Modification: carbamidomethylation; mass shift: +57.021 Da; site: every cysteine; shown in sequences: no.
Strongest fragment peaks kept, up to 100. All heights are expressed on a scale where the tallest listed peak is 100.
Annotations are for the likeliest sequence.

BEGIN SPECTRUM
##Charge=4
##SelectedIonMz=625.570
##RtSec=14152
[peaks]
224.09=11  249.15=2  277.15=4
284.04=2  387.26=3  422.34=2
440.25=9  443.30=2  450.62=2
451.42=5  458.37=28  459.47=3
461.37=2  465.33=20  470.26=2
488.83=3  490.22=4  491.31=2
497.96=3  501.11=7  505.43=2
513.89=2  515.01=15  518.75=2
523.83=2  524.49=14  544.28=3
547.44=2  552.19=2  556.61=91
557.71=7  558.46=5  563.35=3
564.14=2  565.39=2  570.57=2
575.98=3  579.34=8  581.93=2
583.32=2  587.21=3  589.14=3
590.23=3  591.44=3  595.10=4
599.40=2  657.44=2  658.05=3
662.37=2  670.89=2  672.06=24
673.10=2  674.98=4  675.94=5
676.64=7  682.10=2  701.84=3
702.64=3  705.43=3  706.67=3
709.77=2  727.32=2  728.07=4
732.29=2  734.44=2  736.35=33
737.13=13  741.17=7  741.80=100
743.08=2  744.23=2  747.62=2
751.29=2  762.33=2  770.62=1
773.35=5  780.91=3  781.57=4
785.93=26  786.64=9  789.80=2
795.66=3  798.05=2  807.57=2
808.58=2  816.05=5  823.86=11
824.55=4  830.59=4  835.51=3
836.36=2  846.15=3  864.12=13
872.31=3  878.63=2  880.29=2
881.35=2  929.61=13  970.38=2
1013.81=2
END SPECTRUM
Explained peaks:
m/z 672.06: y11++
m/z 736.35: y12++
m/z 785.93: y13++
m/z 524.49: y13+++
m/z 835.51: y14++
m/z 864.12: y15++
m/z 490.22: b4+
m/z 587.21: b5+
m/z 773.35: b6+
m/z 929.61: b8+
m/z 465.33: b8++
m/z 515.01: b9++
Candidates:
1. GRLYPWGVVEVENPEHN(+0.98)DFLK	tentative, 50%
2. GRLYPWGVVEVEN(+0.98)PEHNDFLK	tentative, 40%
Source protein: Septin-2 (SEPTIN2, Q15019); Protein's organism: Homo sapiens

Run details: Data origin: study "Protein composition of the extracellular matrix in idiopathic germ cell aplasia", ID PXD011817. Sample from Homo sapiens. The sample: material: testis decellularized extracellular matrix; clinical group: idiopathic non-obstructive azoospermia; extract: urea/thiourea/CHAPS/Zwittergent solubilized ECM proteins, tryptic FASP digest. The peptides come from proteins digested with trypsin. Spectrometer: LTQ Orbitrap. Fragment tolerance: 0.5 m/z.